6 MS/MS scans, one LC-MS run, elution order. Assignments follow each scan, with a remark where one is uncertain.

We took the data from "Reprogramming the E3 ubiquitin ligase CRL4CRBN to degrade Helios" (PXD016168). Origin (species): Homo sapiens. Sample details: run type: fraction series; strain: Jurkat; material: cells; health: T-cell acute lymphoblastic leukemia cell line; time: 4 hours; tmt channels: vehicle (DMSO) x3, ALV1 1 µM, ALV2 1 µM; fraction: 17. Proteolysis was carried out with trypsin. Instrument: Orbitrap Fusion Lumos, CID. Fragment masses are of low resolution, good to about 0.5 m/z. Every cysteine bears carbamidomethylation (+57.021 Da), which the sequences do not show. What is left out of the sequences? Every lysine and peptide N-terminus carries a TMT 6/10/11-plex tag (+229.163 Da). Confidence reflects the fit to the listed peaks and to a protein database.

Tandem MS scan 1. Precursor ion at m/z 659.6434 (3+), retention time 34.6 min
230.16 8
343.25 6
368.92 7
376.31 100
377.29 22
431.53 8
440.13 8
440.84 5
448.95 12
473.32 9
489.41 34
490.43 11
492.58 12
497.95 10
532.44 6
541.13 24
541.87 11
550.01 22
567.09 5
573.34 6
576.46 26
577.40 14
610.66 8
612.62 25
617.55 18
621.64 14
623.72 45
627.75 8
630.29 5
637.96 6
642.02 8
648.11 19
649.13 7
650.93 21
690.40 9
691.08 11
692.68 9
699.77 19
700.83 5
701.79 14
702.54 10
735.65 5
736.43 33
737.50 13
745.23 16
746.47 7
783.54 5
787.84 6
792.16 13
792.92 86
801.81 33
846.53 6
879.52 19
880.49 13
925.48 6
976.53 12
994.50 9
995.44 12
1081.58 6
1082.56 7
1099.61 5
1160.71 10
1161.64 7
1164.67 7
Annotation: 368.92: y(4)²⁺ | 376.31: y(1) | 377.29: y(1) iso1 | 448.95: y(5)²⁺ | 489.41: y(2) | 490.43: y(2) iso1 | 492.58: y(6)²⁺ | 497.95: b(7)²⁺ | 532.44: b(8)-H2O²⁺ | 550.01: y(7)²⁺ | 576.46: y(3) | 621.64: b(9)²⁺ | 736.43: y(4) | 737.50: y(4) iso1 | 801.81: b(12)²⁺ | 879.52: b(6) or y(5)-NH3 | 994.50: b(7)
Peptide: NSM(ox)DSVDSCCSLK
Probability correct: 99%
Alternatives: none in contention

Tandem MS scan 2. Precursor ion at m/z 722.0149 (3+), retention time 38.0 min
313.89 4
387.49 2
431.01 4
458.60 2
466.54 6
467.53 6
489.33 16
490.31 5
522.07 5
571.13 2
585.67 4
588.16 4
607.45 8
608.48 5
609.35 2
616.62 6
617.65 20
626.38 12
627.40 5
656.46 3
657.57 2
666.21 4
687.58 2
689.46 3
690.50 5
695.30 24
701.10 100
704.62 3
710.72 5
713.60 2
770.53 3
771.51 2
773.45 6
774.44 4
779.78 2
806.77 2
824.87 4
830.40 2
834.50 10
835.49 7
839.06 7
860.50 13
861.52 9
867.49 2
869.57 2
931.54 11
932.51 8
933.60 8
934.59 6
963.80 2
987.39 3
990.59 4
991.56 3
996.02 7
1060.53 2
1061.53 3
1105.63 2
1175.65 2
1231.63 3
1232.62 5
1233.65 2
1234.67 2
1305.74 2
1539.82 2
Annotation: 313.89: y(5)²⁺ | 431.01: y(7)²⁺ | 466.54: y(8)²⁺ | 489.33: y(4) | 490.31: y(4) iso1 | 616.62: y(11)²⁺ | 617.65: b(9)²⁺ | 626.38: y(5) | 627.40: y(5) iso1 | 773.45: y(6) | 774.44: y(6) iso1 | 834.50: b(5) | 835.49: b(5) iso1 | 860.50: y(7) | 861.52: y(7) iso1 | 931.54: y(8) | 932.51: y(8) iso1 | 933.60: b(6) | 934.59: b(6) iso1 | 990.59: b(7) | 991.56: b(7) iso1 | 1060.53: y(9) | 1231.63: y(11)
Peptide: TM(ox)ELNVGNEASFHGQER
Probability correct: 99%
Alternatives: none in contention

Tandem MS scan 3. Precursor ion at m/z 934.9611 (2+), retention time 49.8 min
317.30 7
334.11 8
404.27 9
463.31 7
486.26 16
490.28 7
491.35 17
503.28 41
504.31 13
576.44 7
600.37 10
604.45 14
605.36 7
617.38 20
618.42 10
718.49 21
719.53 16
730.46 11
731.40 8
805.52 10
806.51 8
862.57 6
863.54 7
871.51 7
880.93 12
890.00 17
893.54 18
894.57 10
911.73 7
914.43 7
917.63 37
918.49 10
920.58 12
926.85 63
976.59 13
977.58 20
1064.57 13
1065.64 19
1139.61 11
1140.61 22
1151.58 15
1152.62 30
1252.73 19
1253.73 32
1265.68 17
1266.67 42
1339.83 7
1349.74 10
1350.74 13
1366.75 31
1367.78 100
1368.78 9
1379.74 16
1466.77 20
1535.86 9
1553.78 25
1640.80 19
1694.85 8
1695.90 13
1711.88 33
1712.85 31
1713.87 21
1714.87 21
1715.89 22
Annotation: 317.30: b(1) | 404.27: b(2) | 463.31: a(3) | 486.26: y(4)-NH3 | 491.35: b(3) | 503.28: y(4) | 504.31: y(4) iso1 | 600.37: y(5)-NH3 | 604.45: b(4) | 605.36: b(4) iso1 | 617.38: y(5) | 618.42: y(5) iso1 | 718.49: b(5) | 730.46: y(6) | 805.52: b(6) | 862.57: b(7) | 893.54: y(7) | 894.57: y(7) iso1 | 926.85: prec-NH3²⁺ | 976.59: b(8) | 1064.57: y(9) | 1139.61: b(9) | 1151.58: y(10) | 1252.73: b(10) | 1265.68: y(11) | 1349.74: b(11)-NH3 | 1366.75: b(11) | 1535.86: y(14)-NH3 | 1694.85: b(14)
Peptide: SSSLNSGNYLNPACR
Probability correct: 99%
Alternatives: none in contention

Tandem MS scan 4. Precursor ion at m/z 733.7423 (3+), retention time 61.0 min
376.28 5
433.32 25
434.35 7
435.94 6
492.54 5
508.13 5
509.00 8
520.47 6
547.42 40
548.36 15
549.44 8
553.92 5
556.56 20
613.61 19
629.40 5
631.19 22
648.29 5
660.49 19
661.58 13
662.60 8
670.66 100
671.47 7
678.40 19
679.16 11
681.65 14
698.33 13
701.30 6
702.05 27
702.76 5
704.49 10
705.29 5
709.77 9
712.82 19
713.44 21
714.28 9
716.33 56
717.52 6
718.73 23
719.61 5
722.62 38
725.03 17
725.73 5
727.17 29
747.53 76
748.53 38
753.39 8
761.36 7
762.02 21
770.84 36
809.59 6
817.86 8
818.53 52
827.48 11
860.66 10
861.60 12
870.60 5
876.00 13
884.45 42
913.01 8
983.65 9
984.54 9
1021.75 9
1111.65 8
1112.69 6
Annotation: 376.28: y(1) | 433.32: y(2) | 434.35: y(2) iso1 | 435.94: b(6)²⁺ | 492.54: b(7)²⁺ | 547.42: y(3) | 548.36: y(3) iso1 | 556.56: b(8)²⁺ | 613.61: b(9)²⁺ | 660.49: y(4) | 670.66: b(10)²⁺ | 713.44: a(5) | 727.17: b(11)²⁺ | 747.53: y(5) | 748.53: y(5) iso1 | 770.84: b(12)²⁺ | 860.66: y(6) or y(14)²⁺ | 870.60: b(6) | 884.45: b(14)²⁺ | 983.65: b(7) | 1111.65: b(8) | 1112.69: b(8) iso1
Peptide: IHSSSEIQNNISLNGK
Probability correct: 99%
Alternatives: none in contention

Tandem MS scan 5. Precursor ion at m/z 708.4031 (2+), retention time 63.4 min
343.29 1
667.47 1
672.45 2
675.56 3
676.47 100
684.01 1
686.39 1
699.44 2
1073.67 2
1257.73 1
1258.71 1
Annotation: 343.29: b(1) | 699.44: prec-H2O²⁺ | 1073.67: y(8)
Peptide: LTGGSFTM(ox)K
Probability correct: 60%
Alternatives: none in contention

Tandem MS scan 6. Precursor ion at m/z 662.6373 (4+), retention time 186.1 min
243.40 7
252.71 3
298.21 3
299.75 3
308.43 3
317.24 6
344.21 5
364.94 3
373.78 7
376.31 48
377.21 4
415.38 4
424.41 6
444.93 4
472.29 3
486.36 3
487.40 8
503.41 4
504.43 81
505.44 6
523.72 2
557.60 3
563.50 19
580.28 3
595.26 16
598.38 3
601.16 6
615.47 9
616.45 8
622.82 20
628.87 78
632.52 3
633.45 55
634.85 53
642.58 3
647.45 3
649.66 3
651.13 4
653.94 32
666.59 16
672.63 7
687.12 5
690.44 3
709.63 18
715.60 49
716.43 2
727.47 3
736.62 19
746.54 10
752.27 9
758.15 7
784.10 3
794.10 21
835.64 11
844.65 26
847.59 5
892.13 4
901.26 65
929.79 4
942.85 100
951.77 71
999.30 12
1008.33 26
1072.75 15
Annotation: 376.31: y(1) | 377.21: y(1) iso1 | 486.36: y(2)-H2O | 487.40: y(2)-NH3 | 504.43: y(2) | 505.44: y(2) iso1 | 615.47: y(3)-H2O | 622.82: b(8)²⁺ | 633.45: y(3) | 687.12: b(9)²⁺ | 736.62: b(10)²⁺ | 746.54: y(4) | 794.10: b(11)²⁺ | 835.64: b(12)-H2O²⁺ | 844.65: b(12)²⁺ | 847.59: y(5) | 901.26: b(13)²⁺ | 942.85: b(14)-H2O²⁺ | 951.77: b(14)²⁺ | 999.30: b(15)-H2O²⁺ | 1008.33: b(15)²⁺ | 1072.75: b(16)²⁺
Peptide: IIYLRPMQQVDTLTLEQK
Probability correct: 99%
Alternatives: none in contention